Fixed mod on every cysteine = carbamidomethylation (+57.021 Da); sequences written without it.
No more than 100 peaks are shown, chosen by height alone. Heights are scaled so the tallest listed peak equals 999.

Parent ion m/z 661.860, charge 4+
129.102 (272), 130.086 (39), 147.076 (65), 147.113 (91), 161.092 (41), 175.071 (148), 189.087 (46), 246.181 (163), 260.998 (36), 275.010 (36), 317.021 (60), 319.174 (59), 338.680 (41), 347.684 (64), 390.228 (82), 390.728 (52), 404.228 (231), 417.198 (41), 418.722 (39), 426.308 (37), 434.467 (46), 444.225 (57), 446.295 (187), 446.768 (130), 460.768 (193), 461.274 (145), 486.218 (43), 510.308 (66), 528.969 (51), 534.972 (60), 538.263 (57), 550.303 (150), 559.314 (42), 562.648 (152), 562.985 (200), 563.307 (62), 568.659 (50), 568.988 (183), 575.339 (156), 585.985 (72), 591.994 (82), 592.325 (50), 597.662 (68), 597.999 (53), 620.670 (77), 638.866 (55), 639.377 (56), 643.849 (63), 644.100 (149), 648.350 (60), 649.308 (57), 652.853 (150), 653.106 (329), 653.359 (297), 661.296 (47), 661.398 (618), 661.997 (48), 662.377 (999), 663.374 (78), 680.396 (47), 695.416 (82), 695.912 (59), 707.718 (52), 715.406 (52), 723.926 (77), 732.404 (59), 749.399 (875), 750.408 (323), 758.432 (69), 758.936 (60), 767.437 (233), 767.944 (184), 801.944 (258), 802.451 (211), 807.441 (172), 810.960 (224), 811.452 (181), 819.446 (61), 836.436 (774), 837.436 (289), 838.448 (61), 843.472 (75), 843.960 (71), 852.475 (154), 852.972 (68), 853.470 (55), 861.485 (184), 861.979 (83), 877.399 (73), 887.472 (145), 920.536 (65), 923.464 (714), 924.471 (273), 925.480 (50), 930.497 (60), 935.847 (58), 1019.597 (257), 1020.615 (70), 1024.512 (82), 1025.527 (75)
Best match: KLNGHSGLIVKEIGSSTSSSSETVVK [99%]
PTMs: none
Bonds covered: 18 of 25
Residues whose order the peaks leave open: K1-H5, K11-E12, T23-V24
Fragment assignments: 129.102 y1-H2O | 130.086 y1-NH3 | 147.076 internal SS-CO | 147.113 y1 | 161.092 internal ST-CO | 175.071 internal SS | 189.087 internal ST | 246.181 y2 | 319.174 b6++ | 338.680 b7-H2O++ | 347.684 b7++ | 404.228 b8++ | 417.198 internal SETV | 418.722 y8++ | 446.295 y4 | 460.768 b9++ | 461.274 b9++ 13C | 510.308 b10++ | 550.303 b5 | 575.339 y5 | 638.866 b12++ | 695.416 b13++ | 695.912 b13++ 13C | 715.406 b14-NH3++ | 723.926 b14++ | 749.399 y7 | 750.408 y7 13C | 758.432 b15-H2O++ | 758.936 b15-H2O++ 13C | 767.437 b15++ | 767.944 b15++ 13C | 801.944 b16-H2O++ | 802.451 b16-H2O++ 13C | 807.441 b8 | 810.960 b16++ | 836.436 y8 | 837.436 y8 13C | 852.475 b17-H2O++ | 852.972 b17-H2O++ 13C | 853.470 b17-H2O++ 13C2 | 861.485 b17++ | 920.536 b9 | 923.464 y9 | 924.471 y9 13C | 925.480 y9 13C2 | 1019.597 b10 | 1024.512 y10

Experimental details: Sample: Homo sapiens. Proteins were cut into peptides with trypsin. MS/MS fragmentation: HCD.